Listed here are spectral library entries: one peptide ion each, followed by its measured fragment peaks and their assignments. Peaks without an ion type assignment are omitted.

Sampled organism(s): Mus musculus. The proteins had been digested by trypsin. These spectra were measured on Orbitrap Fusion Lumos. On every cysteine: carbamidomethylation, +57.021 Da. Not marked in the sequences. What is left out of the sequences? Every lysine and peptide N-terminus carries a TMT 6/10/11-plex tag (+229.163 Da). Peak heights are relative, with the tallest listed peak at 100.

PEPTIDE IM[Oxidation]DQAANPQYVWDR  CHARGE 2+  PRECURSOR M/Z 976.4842
mass:136.076 | h:7 | label:imm(Y)
mass:158.093 | h:6 | label:y1-NH3
mass:159.092 | h:6 | label:imm(W)
mass:175.119 | h:56 | label:y1
mass:230.171 | h:100 | label:cleaved tag
mass:315.260 | h:62 | label:a1
mass:340.163 | h:4 | label:int(NPQ)
mass:343.255 | h:26 | label:b1
mass:389.183 | h:17 | label:int(PQY)
mass:426.292 | h:7 | label:b2-CH4SO
mass:459.199 | h:7 | label:y3-NH3
mass:476.227 | h:8 | label:y3
mass:482.236 | h:4 | label:y7²⁺
mass:488.252 | h:7 | label:int(PQYV)
mass:541.320 | h:29 | label:b3-CH4SO
mass:575.291 | h:4 | label:y4
mass:605.318 | h:8 | label:b3
mass:669.378 | h:13 | label:b4-CH4SO
mass:733.377 | h:5 | label:b4
mass:738.358 | h:5 | label:y5
mass:740.415 | h:12 | label:b5-CH4SO
mass:811.453 | h:10 | label:b6-CH4SO
mass:925.496 | h:24 | label:b7-CH4SO
mass:944.481 | h:13 | label:precursor-CH4SO²⁺
mass:963.470 | h:19 | label:y7
mass:989.490 | h:7 | label:b7
mass:1060.490 | h:4 | label:y8-NH3
mass:1077.517 | h:4 | label:y8
mass:1148.546 | h:6 | label:y9
mass:1150.603 | h:5 | label:b9-CH4SO
mass:1347.647 | h:21 | label:y11
mass:1545.715 | h:7 | label:y13-CH4SO
Match confidence: confident, 99%

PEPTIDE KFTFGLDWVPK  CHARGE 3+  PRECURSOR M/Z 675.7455
mass:120.081 | h:5 | label:imm(F)
mass:159.092 | h:20 | label:imm(W)
mass:230.171 | h:40 | label:cleaved tag
mass:237.169 | h:8 | label:y2²⁺
mass:274.120 | h:3 | label:int(DW-CO)
mass:294.219 | h:3 | label:b1²⁺
mass:302.115 | h:3 | label:int(DW)
mass:367.753 | h:5 | label:b2²⁺
mass:376.277 | h:27 | label:y1
mass:418.277 | h:12 | label:b3²⁺
mass:473.330 | h:100 | label:y2
mass:491.812 | h:8 | label:b4²⁺
mass:520.323 | h:20 | label:b5²⁺
mass:572.399 | h:7 | label:y3
mass:576.865 | h:7 | label:b6²⁺
mass:587.430 | h:7 | label:b1
mass:634.379 | h:81 | label:b7²⁺
mass:727.419 | h:4 | label:b8²⁺
mass:734.499 | h:4 | label:b2
mass:758.479 | h:4 | label:y4
mass:835.547 | h:3 | label:b3
mass:954.621 | h:2 | label:a4
mass:982.616 | h:3 | label:b4
mass:1039.637 | h:6 | label:b5
mass:1152.721 | h:2 | label:b6
mass:1267.749 | h:21 | label:b7
Match confidence: confident, 99%